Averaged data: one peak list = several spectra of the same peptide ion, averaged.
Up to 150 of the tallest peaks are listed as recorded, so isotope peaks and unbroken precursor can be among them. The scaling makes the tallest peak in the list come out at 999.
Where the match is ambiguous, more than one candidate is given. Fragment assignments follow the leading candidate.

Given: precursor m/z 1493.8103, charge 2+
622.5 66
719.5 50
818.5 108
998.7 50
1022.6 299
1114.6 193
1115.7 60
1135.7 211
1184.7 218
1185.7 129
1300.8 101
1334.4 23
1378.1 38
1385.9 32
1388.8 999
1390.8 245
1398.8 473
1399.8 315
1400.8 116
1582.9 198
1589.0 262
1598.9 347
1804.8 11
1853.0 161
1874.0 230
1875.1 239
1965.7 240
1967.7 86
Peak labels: 622.5 (b3); 998.7 (b6); 1022.6 (y10); 1135.7 (y11); 1388.8 (y14); 1398.8 (b9); 1399.8 (b9 isotope); 1589.0 (y16); 1598.9 (b11); 1874.0 (y18); 1875.1 (y18 isotope)
Best match: (itraq8)-GIFFTQDWVSLPGVLPVASGGIHVW
Probability: 0.90
Protein: Ribulose bisphosphate carboxylase large chain (rbcL, O03042) | Protein positions: 361-385 | Species: Arabidopsis thaliana | Stretches of unproven order: G1-F3, F4-Q6, W8-V9, S10-L11, P12-V14, P16-W25

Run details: organism=Arabidopsis thaliana. Fragmentation mode: CID. Expect fragment mass errors of up to 0.5 m/z.